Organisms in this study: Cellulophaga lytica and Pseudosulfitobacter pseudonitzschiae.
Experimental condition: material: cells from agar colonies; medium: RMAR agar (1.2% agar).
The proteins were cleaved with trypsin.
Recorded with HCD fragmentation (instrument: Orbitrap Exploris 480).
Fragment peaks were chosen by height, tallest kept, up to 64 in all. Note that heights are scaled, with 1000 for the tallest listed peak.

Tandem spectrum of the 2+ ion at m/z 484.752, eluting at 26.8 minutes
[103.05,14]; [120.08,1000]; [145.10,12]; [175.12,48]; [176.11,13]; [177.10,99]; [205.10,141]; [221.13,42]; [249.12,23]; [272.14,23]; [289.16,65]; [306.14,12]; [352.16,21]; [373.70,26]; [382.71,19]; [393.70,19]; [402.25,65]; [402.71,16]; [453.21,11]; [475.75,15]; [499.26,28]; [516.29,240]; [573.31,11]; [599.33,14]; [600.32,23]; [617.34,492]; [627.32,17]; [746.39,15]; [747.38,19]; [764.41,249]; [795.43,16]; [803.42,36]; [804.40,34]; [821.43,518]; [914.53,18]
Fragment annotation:
- immonium F, 120.08
- y7, 821.43
- y5, 617.34
- y6, 764.41
- y4, 516.29
- b2, 205.10
- a2, 177.10
- y2, 289.16
- y1, 175.12
- FT-CO internal, 221.13
- y7-H2O, 803.42
- y7-NH3, 804.40
- y4-NH3, 499.26
- y6-H2O²⁺, 373.70
- y2-NH3, 272.14
- FT internal, 249.12
- y5-NH3, 600.32
- b3, 352.16
- y6²⁺, 382.71
- y6-NH3, 747.38
- prec-H2O²⁺, 475.75
- y6-H2O, 746.39
- y5-H2O, 599.33
- GFT internal, 306.14
- b4, 453.21
Assignment: FGFTNINR (prob. 0.99)
Theoretical neutral mass: 967.4876 Da | Taxon: Cellulophaga lytica | Residues the ladder does not order: N5-I6